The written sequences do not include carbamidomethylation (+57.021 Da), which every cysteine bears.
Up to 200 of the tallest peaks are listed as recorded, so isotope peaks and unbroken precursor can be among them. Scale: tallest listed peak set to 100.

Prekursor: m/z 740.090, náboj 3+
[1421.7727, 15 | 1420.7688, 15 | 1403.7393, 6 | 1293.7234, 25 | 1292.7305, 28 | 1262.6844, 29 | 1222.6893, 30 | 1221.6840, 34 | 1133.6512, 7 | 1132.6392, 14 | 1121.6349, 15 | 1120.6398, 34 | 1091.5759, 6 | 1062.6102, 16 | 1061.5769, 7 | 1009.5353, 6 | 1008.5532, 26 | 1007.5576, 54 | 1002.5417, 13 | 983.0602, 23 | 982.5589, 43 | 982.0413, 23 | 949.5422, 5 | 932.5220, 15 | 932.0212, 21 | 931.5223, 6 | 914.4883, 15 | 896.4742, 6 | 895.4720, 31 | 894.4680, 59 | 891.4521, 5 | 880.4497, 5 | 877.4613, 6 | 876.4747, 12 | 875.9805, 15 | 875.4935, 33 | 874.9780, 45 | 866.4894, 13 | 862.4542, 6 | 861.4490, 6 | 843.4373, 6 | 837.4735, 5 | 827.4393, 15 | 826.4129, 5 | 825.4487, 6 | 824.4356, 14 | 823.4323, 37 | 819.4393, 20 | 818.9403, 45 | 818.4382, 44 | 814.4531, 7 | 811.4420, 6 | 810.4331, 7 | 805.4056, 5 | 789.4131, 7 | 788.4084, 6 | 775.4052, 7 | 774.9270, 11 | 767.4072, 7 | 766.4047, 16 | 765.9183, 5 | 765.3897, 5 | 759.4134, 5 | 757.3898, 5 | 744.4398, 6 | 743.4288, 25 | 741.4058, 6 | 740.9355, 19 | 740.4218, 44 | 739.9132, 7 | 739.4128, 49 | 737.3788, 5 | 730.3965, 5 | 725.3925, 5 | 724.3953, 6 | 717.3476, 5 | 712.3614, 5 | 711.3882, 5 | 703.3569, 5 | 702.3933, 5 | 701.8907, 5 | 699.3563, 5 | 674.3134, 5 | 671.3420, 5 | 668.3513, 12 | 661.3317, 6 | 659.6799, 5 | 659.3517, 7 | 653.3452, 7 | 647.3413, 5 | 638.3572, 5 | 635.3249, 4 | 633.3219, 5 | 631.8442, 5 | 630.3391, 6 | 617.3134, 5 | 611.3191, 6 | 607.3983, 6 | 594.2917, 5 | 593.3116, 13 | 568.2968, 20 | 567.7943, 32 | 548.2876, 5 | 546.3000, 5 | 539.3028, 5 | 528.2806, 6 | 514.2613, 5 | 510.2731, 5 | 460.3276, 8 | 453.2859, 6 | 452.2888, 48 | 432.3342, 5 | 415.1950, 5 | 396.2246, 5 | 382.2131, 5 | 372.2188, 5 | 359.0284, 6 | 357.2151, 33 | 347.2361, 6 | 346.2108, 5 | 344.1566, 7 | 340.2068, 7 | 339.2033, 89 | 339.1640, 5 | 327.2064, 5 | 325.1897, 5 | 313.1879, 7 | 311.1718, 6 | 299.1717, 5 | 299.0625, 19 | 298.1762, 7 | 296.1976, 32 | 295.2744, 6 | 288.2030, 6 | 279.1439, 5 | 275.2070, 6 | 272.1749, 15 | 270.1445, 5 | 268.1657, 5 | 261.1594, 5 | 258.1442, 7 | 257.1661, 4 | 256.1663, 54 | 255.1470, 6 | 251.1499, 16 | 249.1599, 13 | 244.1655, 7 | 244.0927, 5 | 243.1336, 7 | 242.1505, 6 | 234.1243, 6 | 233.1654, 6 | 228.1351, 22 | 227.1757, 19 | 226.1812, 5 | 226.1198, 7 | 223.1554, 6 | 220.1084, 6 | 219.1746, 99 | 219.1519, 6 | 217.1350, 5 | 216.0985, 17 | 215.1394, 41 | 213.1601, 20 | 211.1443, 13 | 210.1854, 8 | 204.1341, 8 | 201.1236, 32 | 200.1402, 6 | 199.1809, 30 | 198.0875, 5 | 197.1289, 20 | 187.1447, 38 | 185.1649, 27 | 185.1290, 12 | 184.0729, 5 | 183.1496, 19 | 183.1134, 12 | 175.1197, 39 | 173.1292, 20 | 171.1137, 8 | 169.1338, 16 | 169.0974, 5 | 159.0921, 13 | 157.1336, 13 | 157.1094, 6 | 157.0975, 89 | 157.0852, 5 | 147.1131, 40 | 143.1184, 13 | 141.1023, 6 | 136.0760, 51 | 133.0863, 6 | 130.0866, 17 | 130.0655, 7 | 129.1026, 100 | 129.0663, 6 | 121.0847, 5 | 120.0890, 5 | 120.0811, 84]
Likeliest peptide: [+43.0058]-LVTLISQQATLLASNEAFKK (confidence 0.90)
PTMs: carbamylation on the N-terminus | Theoretical neutral mass: 2217.2369 Da | Intensity explained: 50% | Backbone bonds with an ion: 15 of 19 | Protein match: B-cell receptor-associated protein 31 (BCAP31, P51572) | Position in protein: 119-138 | Observed mass: 2217.248 Da
Fragment ions:
mz,ion
120.0811,imm(F)
121.0847,imm(F)+i
129.1026,a(1)
130.0866,y(1)-NH3
147.1131,y(1)
157.0975,b(1)
157.1336,int(LA-CO)
173.1292,int(VT-CO)
183.1134,int(VT-H2O)
185.1290,int(LA)
187.1447,int(TL-CO)
197.1289,int(TL-H2O)
198.0875,int(SQ-H2O)
199.1809,int(LI-CO)
201.1236,int(VT)
215.1394,int(TL)
216.0985,int(SQ)
227.1757,int(LI)
244.0927,int(NE)
256.1663,b(2)
275.2070,y(2)
339.2033,b(3)-H2O
340.2068,b(3)-H2O+i
344.1566,int(SQQ)
357.2151,b(3)
415.1950,int(SQQA)
452.2888,b(4)-H2O
638.3572,y(12)-NH3^2
701.8907,y(13)-H2O^2
702.3933,y(13)-H2O^2+i
765.9183,y(14)-H2O^2
766.4047,y(14)-NH3^2
774.9270,y(14)^2
818.4382,y(15)^2
818.9403,y(15)^2+i
819.4393,y(15)^2+2i
823.4323,y(7)
824.4356,y(7)+i
874.9780,y(16)^2
894.4680,y(8)
895.4720,y(8)+i
896.4742,y(8)+2i
931.5223,y(17)^2
982.0413,y(18)^2
1007.5576,y(9)
1008.5532,y(9)+i
1120.6398,y(10)
1121.6349,y(10)+i
1221.6840,y(11)
1222.6893,y(11)+i
1292.7305,y(12)
1293.7234,y(12)+i
1403.7393,y(13)-NH3
1420.7688,y(13)
1421.7727,y(13)+i

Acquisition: organism=Homo sapiens. The sample: run type: fraction series; strain: HEK293; material: cells; dose: 250 µg peptide; fraction: 06. The protease here was trypsin. Fragmentation: HCD.